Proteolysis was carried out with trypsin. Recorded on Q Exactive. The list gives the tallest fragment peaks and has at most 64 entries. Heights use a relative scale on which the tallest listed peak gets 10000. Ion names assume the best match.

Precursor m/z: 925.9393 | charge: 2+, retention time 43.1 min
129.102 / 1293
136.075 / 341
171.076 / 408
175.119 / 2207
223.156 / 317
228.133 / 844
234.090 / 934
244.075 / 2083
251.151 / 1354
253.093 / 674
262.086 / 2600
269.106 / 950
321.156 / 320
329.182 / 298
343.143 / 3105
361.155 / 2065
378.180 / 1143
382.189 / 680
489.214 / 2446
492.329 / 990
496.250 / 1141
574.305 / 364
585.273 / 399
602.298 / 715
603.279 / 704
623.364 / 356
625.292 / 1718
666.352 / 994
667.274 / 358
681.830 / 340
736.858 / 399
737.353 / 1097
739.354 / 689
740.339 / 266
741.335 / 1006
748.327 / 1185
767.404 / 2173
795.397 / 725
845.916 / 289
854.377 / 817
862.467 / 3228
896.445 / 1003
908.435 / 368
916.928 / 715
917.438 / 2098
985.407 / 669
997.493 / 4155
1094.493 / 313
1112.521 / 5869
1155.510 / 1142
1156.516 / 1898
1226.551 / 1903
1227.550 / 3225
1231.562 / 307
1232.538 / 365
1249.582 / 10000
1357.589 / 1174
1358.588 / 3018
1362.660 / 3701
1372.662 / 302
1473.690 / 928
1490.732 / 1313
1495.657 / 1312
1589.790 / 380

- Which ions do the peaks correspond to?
  1249.582 y11; 1112.521 y10; 997.493 y9; 1362.660 y12; 343.143 b3-H2O; 262.086 b2; 489.214 b4; 175.119 y1; 767.404 y7; 917.438 precursor-NH3++; 244.075 b2-H2O; 361.155 b3; 625.292 y11++; 251.151 int LH; 1490.732 y13; 496.250 y4; 737.353 y13-NH3++; 896.445 y8; 666.352 y6; 234.090 a2; 1473.690 y13-NH3; 228.133 int VQ; 854.377 b7; 795.397 y14++; 916.928 precursor-H2O++; 602.298 b5; 739.354 b6; 253.093 int HD; 736.858 y13-H2O++; 585.273 b5-NH3; 1589.790 y14; 1232.538 y11-NH3; 574.305 a5; 136.075 immonium Y; 681.830 y12++; 321.156 y2-NH3; 223.156 int LH-CO; 1231.562 y11-H2O; 329.182 int TVQ; 845.916 y15++

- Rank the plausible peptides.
  C[Carbamidomethyl]TVQLHDTETGLSAYR
Confidence in the match: secure
Runners-up: none

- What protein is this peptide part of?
  Microtubule-associated protein futsch (DPMN_103399, A0A9D4H9P8), residues 1613 to 1628.